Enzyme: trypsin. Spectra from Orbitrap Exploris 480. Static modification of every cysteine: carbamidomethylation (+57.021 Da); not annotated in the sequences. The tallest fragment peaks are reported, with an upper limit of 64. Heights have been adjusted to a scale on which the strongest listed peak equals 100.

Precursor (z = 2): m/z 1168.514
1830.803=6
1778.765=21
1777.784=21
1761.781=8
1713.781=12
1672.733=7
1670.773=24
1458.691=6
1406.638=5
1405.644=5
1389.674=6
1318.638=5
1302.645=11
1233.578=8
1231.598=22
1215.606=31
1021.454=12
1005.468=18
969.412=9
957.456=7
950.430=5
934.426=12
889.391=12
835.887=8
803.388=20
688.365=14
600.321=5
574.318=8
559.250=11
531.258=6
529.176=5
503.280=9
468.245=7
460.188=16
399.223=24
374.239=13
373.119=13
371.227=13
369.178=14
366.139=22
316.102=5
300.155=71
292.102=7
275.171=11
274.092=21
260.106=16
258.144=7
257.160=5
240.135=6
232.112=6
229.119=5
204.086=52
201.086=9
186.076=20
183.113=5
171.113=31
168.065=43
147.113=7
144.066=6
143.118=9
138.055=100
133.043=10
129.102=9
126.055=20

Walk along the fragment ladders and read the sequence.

Neutral precursor mass: 2335.013 Da, from m/z 1168.514 at charge 2+.

In the y series, reading runs from the C-terminus and begins at water plus a proton (19.018):
y1 147.113: +128.095 = K
y2 275.171: +128.058 = Q
y3 374.239: +99.068 = V
y4 503.280: +129.041 = E
y5 574.318: +71.038 = A
y6 688.365: +114.047 = N
y7 803.388: +115.023 = D
y8 950.430: +147.042 = M(+15.99)
y9 1021.454: +71.024 = A
y11 1231.598: +210.144 = maybe L/I + P; order not shown
y12 1318.638: +87.040 = S
y? 1777.784: +459.146 = a gap that this step does not resolve
Difference between MH+ and the last y ion: 558.24 = a gap that this step does not resolve

b-ion ladder, read starting at the N-terminus, from a single proton (1.007):
b2 171.113: +170.106 = maybe A + V, or G + L/I; order not shown
b3 300.155: +129.042 = E
b4 399.223: +99.068 = V
b5 559.250: +160.027 = C(+57.02)

Together the steps give [gap 170.106]EVC[gap 459.146]S[gap 210.144]AM(+15.99)DNAEVQK, with each open stretch written as its mass.

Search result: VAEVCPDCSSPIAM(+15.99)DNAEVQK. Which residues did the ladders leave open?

Gap 170.106 -> VA (170.106)
Gap 459.146 -> PDC(+57.02)S (459.142)
Gap 210.144 -> PI (210.137)
Its calculated mass is 2335.013 Da, and the precursor gives 2335.013.

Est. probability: 0.98
Labelled peaks: 300.155: b3; 171.113: b2; 399.223: b4; 1231.598: y11; 1777.784: y16; 803.388: y7; 460.188: int(AEVC); 688.365: y6; 374.239: y3; 371.227: a4; 373.119: int(CPD); 889.391: y16^2; 1713.781: y16-CH4SO; 1021.454: y9; 559.250: b5; 275.171: y2; 133.043: imm C(cam); 503.280: y4; 143.118: a2; 969.412: y17^2; 129.102: y1-H2O; 574.318: y5; 258.144: y2-NH3; 147.113: y1; 531.258: a5; 1318.638: y12; 1406.638: y13 isotope; 950.430: y8; 257.160: y2-H2O; 1405.644: y13